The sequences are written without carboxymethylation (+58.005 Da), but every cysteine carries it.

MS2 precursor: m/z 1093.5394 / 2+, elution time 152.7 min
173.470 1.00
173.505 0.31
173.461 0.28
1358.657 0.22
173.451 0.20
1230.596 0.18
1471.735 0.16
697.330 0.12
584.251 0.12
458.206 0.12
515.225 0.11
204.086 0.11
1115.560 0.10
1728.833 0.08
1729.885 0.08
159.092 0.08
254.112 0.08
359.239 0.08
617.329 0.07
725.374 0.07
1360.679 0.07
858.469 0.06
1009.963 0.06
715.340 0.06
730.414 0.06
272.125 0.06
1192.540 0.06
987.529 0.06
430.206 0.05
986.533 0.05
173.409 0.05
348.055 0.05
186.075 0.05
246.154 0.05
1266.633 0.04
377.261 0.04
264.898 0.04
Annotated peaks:
246.154 y2
359.239 y3
617.329 y5
730.414 y6
858.469 y7
986.533 y8
1115.560 y9
1230.596 y10
1358.657 y11
1471.735 y12
272.125 b3
458.206 b4
515.225 b5
715.340 b7
254.112 b3-H2O
584.251 b6-H2O
697.330 b7-H2O
430.206 a4
159.092 imm(W)
987.529 y8 iso1
Candidates:
  (ac)-ATGWGSLLQDEQQLEELAR - very strong
Molecular formula: C94H148N26O34
Precursor error: -0.4 ppm
Intensity explained: 42%
Stretches of unproven order: A1-G3, S6-L7, A18-R19

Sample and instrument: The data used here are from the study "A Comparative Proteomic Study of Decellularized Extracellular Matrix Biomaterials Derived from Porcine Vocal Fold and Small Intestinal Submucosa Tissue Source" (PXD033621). Sample origin: Sus scrofa. The proteins were cleaved with trypsin. The measurements were made on Orbitrap Fusion.